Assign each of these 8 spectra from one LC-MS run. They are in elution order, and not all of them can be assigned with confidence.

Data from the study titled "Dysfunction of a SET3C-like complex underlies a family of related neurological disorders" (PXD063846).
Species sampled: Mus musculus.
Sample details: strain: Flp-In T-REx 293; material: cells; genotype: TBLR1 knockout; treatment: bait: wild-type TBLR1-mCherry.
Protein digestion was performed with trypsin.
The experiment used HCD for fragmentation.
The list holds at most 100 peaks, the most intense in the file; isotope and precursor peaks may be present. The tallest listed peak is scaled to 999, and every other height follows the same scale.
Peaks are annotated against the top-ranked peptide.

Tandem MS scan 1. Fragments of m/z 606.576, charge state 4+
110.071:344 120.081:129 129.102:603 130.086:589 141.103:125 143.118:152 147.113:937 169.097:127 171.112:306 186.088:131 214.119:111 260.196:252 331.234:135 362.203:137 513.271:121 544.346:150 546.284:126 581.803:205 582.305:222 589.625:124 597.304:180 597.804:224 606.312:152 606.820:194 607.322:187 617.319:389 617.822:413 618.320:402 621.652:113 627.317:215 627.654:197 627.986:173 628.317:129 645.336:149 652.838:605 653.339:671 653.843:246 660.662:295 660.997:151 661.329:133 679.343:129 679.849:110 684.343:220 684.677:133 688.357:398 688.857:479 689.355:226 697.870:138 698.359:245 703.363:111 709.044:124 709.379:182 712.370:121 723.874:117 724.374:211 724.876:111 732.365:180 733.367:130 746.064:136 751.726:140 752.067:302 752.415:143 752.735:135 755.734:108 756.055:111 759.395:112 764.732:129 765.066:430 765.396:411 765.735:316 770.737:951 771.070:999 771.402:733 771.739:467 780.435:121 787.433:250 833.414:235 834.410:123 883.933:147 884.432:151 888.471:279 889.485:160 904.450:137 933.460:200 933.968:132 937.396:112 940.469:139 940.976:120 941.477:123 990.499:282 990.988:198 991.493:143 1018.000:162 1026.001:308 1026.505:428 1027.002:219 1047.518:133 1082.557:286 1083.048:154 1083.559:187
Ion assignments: 110.071 imm. H, 120.081 imm. F, 129.102 y1-H2O, 130.086 y1-NH3, 143.118 a2, 147.113 y1, 171.112 b2, 260.196 y2, 331.234 y3, 513.271 y9²⁺, 544.346 y5, 546.284 b14³⁺, 597.304 y11-NH3²⁺, 597.804 y11-NH3²⁺ 13C, 627.317 b16³⁺, 627.654 b16³⁺ 13C, 627.986 b16³⁺ 13C2, 628.317 b16³⁺ 13C3, 679.343 y12²⁺, 679.849 y12²⁺ 13C, 698.359 b18³⁺, 709.044 y18³⁺, 709.379 y18³⁺ 13C, 751.726 y19³⁺, 752.067 y19³⁺ 13C, 759.395 b13-H2O²⁺, 770.737 y20³⁺, 771.070 y20³⁺ 13C, 771.402 y20³⁺ 13C2, 771.739 y20³⁺ 13C3, 780.435 b7, 787.433 y7, 888.471 y8, 940.469 b16²⁺, 940.976 b16²⁺ 13C, 941.477 b16²⁺ 13C2, 1082.557 y10, 1083.559 y10 13C
Best match: LGQDRPIK(cam)TFQGHTNEVNAIK
Match confidence: tentative
Next best: LGQD(cam)RPIKTFQGHTNEVNAIK, doubtful; (cam)-LGQDRPIKTFQGHTNEVNAIK, doubtful
The fragments leave the site open.
Measured neutral mass: 2422.275 Da

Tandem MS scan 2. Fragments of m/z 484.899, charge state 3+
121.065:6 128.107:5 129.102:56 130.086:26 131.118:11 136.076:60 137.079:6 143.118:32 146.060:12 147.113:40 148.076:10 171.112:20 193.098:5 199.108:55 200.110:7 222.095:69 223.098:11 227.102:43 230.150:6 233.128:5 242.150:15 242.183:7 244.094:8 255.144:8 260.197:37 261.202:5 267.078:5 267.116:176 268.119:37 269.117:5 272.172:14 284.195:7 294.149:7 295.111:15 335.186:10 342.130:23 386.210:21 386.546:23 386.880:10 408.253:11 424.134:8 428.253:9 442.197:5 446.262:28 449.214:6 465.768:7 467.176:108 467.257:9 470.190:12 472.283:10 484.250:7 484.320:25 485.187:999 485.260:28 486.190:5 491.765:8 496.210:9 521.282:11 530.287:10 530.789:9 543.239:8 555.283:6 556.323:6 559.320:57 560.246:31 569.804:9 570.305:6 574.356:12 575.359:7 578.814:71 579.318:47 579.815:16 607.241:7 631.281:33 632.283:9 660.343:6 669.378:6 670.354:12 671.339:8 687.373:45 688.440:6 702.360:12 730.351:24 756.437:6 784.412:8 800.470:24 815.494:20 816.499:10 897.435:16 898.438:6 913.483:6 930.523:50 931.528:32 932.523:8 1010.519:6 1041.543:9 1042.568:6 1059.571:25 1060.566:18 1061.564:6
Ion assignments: 129.102 y1-H2O, 130.086 y1-NH3, 147.113 y1, 230.150 y2-CH4SO, 294.149 y2, 496.210 y4, 560.246 b4, 607.241 y5-NH3, 631.281 b5, 632.283 b5 13C, 702.360 a6, 730.351 b6
Best match: (+26)-RFDDAVVQSDM(ox)K
Match confidence: doubtful
Next best: none
Measured neutral mass: 1451.675 Da

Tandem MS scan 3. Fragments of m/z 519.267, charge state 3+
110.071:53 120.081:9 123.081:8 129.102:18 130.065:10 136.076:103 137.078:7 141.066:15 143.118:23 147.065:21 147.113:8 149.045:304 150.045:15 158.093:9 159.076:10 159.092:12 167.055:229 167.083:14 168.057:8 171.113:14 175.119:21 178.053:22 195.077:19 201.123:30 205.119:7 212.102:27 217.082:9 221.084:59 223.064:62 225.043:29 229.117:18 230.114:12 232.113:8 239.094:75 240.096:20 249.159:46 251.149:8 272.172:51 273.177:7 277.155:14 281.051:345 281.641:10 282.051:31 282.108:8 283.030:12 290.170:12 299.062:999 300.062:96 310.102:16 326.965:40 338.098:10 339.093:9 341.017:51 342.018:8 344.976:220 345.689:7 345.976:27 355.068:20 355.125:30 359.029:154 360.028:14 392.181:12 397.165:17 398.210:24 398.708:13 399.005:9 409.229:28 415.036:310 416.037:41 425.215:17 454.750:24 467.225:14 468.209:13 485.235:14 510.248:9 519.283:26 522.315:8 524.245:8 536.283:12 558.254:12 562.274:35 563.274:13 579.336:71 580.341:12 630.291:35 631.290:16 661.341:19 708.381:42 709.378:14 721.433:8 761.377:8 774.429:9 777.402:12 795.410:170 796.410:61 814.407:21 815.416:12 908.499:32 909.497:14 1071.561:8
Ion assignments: 110.071 imm. H, 136.076 imm. Y, 137.078 imm. Y 13C, 158.093 a1, 175.119 y1, 205.119 y3²⁺, 272.172 y2, 273.177 y2 13C, 290.170 y5²⁺, 345.689 y6-H2O²⁺, 355.125 b3-NH3, 398.210 y7²⁺, 398.708 y7²⁺ 13C, 409.229 y3, 454.750 y8²⁺, 467.225 b4-H2O, 468.209 b4-NH3, 485.235 b4, 522.315 y4, 536.283 y9²⁺, 579.336 y5, 580.341 y5 13C, 630.291 b5-H2O, 631.290 b5-H2O 13C, 708.381 y6, 709.378 y6 13C, 761.377 b6, 777.402 y7-H2O, 795.410 y7, 796.410 y7 13C, 908.499 y8, 909.497 y8 13C, 1071.561 y9
Best match: (cam)-QADLYISEGLHPR
Match confidence: tentative
Next best: QAD(cam)LYISEGLHPR, doubtful
The fragments leave the site open.
Measured neutral mass: 1554.779 Da

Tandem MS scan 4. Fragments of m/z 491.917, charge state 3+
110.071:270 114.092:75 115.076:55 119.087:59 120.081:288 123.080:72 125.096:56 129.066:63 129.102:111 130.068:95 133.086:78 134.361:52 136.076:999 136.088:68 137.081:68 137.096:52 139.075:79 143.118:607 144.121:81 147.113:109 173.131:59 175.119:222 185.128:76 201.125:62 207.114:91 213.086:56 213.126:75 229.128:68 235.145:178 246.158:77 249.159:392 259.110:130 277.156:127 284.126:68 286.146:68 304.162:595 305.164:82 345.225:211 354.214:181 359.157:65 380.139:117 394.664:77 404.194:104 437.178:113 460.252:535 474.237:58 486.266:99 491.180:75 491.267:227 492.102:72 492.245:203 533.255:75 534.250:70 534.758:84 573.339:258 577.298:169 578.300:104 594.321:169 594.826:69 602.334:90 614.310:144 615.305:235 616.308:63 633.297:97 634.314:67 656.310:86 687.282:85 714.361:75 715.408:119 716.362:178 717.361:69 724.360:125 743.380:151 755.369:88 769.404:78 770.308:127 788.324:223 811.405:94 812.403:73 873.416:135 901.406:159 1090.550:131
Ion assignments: 175.119 y1, 229.128 y2-NH3, 246.158 y2, 259.110 a2, 345.225 y3, 394.664 b6²⁺, 460.252 y4, 573.339 y5, 594.321 y10²⁺, 594.826 y10²⁺ 13C, 687.282 b5, 770.308 b6-H2O, 788.324 b6, 873.416 a7, 901.406 b7
Best match: (+26)-EMDRETLIDVAR
Match confidence: leaning
Next best: none
Measured neutral mass: 1472.729 Da

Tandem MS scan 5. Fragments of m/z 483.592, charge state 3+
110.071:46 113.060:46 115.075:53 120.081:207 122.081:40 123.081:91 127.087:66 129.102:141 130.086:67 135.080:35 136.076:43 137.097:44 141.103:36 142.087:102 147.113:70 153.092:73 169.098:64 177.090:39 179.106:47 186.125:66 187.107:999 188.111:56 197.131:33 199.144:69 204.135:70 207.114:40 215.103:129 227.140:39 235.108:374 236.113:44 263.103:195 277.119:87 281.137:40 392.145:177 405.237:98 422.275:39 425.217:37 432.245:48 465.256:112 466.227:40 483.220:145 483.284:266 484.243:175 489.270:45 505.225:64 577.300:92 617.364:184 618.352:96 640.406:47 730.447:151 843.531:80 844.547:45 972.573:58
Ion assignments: 120.081 imm. F, 129.102 y1-H2O, 130.086 y1-NH3, 147.113 y1, 186.125 y2-H2O, 187.107 a2, 188.111 a2 13C, 204.135 y2, 215.103 b2, 235.108 int DF-CO, 236.113 int DF-CO 13C, 263.103 int DF, 277.119 int FE, 392.145 int DFE, 432.245 y4, 617.364 y5, 730.447 y6, 843.531 y7, 972.573 y8
Best match: DVDFELIK(cam)VEGK
Match confidence: tentative
Next best: DVDFELIKVE(cam)GK, doubtful
The fragments leave the site open.
Measured neutral mass: 1447.754 Da

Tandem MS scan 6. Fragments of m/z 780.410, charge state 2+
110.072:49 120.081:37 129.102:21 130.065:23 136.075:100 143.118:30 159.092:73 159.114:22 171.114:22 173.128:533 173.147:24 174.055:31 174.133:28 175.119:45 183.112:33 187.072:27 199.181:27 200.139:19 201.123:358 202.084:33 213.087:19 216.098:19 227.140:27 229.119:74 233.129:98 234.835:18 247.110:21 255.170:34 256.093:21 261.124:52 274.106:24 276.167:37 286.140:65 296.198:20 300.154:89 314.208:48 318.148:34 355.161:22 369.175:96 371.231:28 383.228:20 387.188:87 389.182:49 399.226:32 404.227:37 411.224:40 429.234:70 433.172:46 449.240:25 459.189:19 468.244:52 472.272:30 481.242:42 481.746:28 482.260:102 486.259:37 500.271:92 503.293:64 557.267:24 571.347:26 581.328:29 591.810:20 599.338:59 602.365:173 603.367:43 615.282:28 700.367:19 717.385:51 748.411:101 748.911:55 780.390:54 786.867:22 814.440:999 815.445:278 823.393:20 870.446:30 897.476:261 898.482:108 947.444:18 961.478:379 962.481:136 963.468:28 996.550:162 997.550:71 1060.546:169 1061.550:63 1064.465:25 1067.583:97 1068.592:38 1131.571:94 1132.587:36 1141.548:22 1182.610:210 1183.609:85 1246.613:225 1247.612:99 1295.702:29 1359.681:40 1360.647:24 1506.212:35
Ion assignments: 143.118 int AV-CO, 171.114 int AV, 173.128 a2, 174.133 a2 13C, 175.119 y1, 183.112 b2-H2O, 187.072 int DA, 201.123 b2, 213.087 int PD, 229.119 int ID, 247.110 int VM(ox), 276.167 y2, 286.140 int DAV, 296.198 b3-H2O, 300.154 int IDA, 314.208 b3, 318.148 int AVM(ox), 399.226 int IDAV, 404.227 y3, 411.224 b4-H2O, 429.234 b4, 433.172 int DAVM(ox), 449.240 y8-CH4SO²⁺, 459.189 int VM(ox)PD, 481.242 y8²⁺, 481.746 y8²⁺ 13C, 482.260 b5-H2O, 500.271 b5, 503.293 y4, 571.347 a6, 581.328 b6-H2O, 599.338 b6, 602.365 y5, 603.367 y5 13C, 700.367 y6-NH3, 717.385 y6, 748.411 precursor-CH4SO²⁺, 748.911 precursor-CH4SO²⁺ 13C, 814.440 y7, 815.445 y7 13C, 897.476 y8-CH4SO, 898.482 y8-CH4SO 13C, 961.478 y8, 962.481 y8 13C, 996.550 y9-CH4SO, 997.550 y9-CH4SO 13C, 1060.546 y9, 1061.550 y9 13C, 1067.583 y10-CH4SO, 1068.592 y10-CH4SO 13C, 1182.610 y11-CH4SO, 1183.609 y11-CH4SO 13C, 1246.613 y11, 1247.612 y11 13C, 1295.702 y12-CH4SO, 1359.681 y12
Best match: SLIDAVM(ox)PDVVQTR
Match confidence: confident
Next best: none
Monoisotopic mass: 1558.8025 Da
Measured neutral mass: 1558.805 Da
Termini: one end was not made by the enzyme
Order not shown by the fragments: S1-L2

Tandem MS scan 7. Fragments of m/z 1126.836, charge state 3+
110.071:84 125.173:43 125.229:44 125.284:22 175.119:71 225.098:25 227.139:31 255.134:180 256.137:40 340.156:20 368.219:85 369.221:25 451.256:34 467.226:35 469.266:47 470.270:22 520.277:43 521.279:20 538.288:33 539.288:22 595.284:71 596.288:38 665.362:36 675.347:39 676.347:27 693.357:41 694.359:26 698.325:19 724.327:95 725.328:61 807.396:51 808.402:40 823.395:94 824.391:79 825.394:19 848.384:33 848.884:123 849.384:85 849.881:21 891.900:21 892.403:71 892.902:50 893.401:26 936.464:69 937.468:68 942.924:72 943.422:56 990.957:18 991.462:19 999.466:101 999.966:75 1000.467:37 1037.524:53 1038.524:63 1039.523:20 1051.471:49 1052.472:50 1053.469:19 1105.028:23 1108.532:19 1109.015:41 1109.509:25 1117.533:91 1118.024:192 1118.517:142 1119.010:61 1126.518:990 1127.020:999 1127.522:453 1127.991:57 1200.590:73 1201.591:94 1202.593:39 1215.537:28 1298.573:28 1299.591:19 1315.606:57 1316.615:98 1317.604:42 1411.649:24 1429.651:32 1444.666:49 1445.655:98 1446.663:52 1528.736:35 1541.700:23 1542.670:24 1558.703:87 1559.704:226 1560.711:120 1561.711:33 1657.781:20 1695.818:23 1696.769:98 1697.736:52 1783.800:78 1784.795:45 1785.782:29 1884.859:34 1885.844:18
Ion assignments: 1215.537 b13-CH4SO
Best match: LYQSAGGM(ox)PGGM(ox)PGGFPGGGAPPSGGASSGPTIEEVD
Match confidence: doubtful
Next best: none
Measured neutral mass: 3377.486 Da

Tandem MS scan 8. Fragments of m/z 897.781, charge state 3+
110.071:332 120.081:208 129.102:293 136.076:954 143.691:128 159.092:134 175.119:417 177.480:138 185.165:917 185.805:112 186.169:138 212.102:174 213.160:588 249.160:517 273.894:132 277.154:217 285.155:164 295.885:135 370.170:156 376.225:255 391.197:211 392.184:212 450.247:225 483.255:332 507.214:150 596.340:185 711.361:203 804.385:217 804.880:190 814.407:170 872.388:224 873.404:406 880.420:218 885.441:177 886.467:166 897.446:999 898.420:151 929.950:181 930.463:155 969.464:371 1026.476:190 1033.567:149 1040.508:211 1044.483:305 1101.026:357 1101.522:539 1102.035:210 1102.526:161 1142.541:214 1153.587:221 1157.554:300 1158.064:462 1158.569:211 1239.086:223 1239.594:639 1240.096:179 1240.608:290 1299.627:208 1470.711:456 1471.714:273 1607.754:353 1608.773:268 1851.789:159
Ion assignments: 110.071 imm. H, 120.081 imm. F, 136.076 imm. Y, 175.119 y1, 185.165 a2, 186.169 a2 13C, 213.160 b2, 249.160 int LY-CO, 277.154 int LY, 285.155 int GVQ, 376.225 b3, 391.197 y3, 392.184 int YID, 804.385 y14²⁺, 804.880 y14²⁺ 13C, 814.407 y6, 885.441 y7, 929.950 b17-NH3²⁺, 1101.026 y19²⁺, 1101.522 y19²⁺ 13C, 1142.541 y9, 1157.554 y20²⁺, 1158.064 y20²⁺ 13C, 1158.569 y20²⁺ 13C2, 1239.086 y21²⁺, 1239.594 y21²⁺ 13C, 1240.096 y21²⁺ 13C2, 1240.608 y21²⁺ 13C3, 1470.711 y13, 1471.714 y13 13C, 1607.754 y14
Best match: VLYIDIDIHHGDGVQEAFYLTDR picked at isotope +2
Match confidence: fairly confident
Next best: none
Monoisotopic mass: 2688.3184 Da
Taxon: Mus musculus
Measured neutral mass: 2690.321 Da (M+2 peak)
Order not shown by the fragments: V1-L2, D5-H9, G11-V14, Q15-E16, F18-L20, T21-D22